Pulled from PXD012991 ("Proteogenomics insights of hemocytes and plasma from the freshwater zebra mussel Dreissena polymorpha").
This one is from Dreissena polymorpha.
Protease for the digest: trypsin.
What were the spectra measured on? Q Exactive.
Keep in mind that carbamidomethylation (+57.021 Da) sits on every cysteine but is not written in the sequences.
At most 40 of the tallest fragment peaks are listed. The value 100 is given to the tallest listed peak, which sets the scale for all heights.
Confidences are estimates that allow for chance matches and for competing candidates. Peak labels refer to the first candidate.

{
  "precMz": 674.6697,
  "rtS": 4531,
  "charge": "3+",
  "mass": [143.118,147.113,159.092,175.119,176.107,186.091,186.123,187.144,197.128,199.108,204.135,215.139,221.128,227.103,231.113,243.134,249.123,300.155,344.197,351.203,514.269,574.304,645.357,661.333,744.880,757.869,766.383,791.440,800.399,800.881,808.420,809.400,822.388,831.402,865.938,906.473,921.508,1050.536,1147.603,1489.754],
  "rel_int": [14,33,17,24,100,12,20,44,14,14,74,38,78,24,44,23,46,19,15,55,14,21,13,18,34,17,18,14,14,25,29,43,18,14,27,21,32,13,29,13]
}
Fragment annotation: no assignments
Peptide call: no reliable match